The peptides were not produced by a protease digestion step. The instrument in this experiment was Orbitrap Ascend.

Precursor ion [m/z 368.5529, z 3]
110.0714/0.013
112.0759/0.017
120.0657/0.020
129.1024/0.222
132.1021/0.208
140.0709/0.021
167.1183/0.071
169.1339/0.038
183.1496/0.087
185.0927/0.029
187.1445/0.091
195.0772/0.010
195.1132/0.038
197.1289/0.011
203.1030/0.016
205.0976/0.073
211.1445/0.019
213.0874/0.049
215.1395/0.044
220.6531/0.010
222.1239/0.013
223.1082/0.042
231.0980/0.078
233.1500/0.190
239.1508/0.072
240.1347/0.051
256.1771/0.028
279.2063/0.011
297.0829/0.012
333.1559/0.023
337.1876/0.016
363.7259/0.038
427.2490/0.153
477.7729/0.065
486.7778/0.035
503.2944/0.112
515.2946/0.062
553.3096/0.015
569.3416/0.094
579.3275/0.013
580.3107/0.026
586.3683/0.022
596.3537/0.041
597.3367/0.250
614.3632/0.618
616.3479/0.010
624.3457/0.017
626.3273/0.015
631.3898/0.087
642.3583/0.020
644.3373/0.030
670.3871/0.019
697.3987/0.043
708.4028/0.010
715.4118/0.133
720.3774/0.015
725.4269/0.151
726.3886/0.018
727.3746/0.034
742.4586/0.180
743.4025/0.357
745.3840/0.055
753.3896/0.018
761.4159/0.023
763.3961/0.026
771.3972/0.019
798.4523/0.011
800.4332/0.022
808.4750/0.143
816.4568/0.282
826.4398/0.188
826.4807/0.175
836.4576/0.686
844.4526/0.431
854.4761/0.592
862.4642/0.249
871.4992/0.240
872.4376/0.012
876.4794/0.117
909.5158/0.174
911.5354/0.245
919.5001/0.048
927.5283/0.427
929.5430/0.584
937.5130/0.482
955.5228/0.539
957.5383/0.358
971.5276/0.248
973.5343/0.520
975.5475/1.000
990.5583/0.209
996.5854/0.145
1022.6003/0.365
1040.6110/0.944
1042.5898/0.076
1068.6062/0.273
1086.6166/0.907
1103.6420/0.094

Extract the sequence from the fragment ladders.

The precursor sits at m/z 368.5529 with charge 3+, so the neutral mass is 1102.637 Da.

The y series is read from the C-terminus and starts from water plus a proton (19.018):
y1 132.1021: +113.0843 = L/I
y2 233.1500: +101.0479 = T
y? 720.3774: +487.2274 = a gap, not read here
y? 876.4794: +156.1020 = R
y? 975.5475: +99.0681 = V
Going from the last y ion to the whole peptide (MH+): 128.10 = K

The b series goes from the N-terminus, and its starting value is a proton (1.007):
b? 614.3632: +613.3559 = a gap, not read here
b? 742.4586: +128.0954 = K
b? 871.4992: +129.0406 = E
Step from the final b ion to the whole peptide (MH+ - H2O): 214.13 = maybe L/I + T; order not shown

From b 614.3632, y 720.3774 and the neutral mass: 230.09 = maybe E + T, or M + V; order not shown

What the steps support is KVR<gap 230.09>KETL; they leave the rest open. Mass does not tell L from I, so L stands for either.

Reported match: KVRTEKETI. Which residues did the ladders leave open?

Gap 230.09 -> TE (230.090)
Total: 1102.635 Da calculated, 1102.637 Da from the precursor.

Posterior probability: 99%
What each peak is:
  132.1021 y1
  211.1445 b2-NH3
  215.1395 y2-H2O
  233.1500 y2
  427.2490 b7-H2O++
  477.7729 b8-H2O++
  486.7778 b8++
  515.2946 int(RTEK)
  586.3683 a5
  596.3537 b5-H2O
  597.3367 b5-NH3
  614.3632 b5
  720.3774 y6
  725.4269 b6-NH3
  742.4586 b6
  854.4761 b7-NH3
  871.4992 b7
  876.4794 y7
  955.5228 b8-NH3
  957.5383 y8-H2O
  975.5475 y8
  1103.6420 precursor